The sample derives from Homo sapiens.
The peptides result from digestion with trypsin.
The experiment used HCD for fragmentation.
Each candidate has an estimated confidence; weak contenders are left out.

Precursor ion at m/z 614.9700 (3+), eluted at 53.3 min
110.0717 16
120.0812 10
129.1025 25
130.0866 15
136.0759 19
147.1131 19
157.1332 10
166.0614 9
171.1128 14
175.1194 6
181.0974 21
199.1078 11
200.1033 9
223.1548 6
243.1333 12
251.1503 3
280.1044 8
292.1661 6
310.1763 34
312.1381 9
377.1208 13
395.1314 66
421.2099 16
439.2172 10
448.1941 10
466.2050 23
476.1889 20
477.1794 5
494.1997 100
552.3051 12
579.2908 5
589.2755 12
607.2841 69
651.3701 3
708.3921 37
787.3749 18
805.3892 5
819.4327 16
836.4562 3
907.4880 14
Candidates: {"(+42.01)-HNDVVPTMAQGVIEYK": "45%", "(+42.01)-HNDVVPTMAQGVLEYK": "45%"}
Neutral mass: 1841.888 Da
Assigned peaks (top candidate): 147.11 -> y1, 310.18 -> y2, 439.22 -> y3, 552.31 -> y4, 651.37 -> y5, 708.39 -> y6, 836.46 -> y7, 907.49 -> y8, 607.28 -> b5, 805.39 -> b7, 129.10 -> y1-H2O, 130.09 -> y1-NH3, 292.17 -> y2-H2O, 421.21 -> y3-H2O, 819.43 -> y7-NH3, 589.28 -> b5-H2O, 787.37 -> b7-H2O, 579.29 -> a5, 171.11 -> internal-PT-CO, 181.10 -> internal-PT-H2O, 199.11 -> internal-PT, 200.10 -> internal-AQ, 243.13 -> internal-IE, 110.07 -> H immonium, 136.08 -> Y immonium